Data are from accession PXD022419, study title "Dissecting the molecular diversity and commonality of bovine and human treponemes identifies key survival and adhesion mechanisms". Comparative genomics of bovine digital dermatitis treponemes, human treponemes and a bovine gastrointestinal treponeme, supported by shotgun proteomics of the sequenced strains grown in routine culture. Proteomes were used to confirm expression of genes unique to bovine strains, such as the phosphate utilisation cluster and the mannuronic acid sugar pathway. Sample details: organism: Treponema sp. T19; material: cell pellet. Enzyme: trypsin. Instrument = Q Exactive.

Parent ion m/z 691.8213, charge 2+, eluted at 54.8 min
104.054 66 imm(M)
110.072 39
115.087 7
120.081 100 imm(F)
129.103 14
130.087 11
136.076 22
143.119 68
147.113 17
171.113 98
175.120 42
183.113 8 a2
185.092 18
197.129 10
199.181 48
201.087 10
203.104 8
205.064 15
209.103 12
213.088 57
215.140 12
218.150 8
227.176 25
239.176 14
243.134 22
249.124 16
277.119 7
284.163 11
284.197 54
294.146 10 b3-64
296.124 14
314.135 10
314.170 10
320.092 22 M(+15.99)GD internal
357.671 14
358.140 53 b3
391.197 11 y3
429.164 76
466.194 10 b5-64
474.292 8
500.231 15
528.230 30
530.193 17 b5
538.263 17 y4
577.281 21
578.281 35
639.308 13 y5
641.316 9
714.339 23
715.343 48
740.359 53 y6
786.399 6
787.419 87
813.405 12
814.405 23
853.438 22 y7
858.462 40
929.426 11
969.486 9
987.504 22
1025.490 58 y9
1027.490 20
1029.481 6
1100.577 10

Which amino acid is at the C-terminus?
E (glutamate).

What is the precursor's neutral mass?
The value is 1381.628 Da, the product of (m/z − 1.00728) and 2.

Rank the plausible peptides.
(-17.03)-QVM(+15.99)GDITTFSRE, almost certain, 99%

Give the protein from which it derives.
Chemotaxis protein CheW (HMPREF9195_02115, A0AA87NPI0, Treponema medium), residues 434 to 445.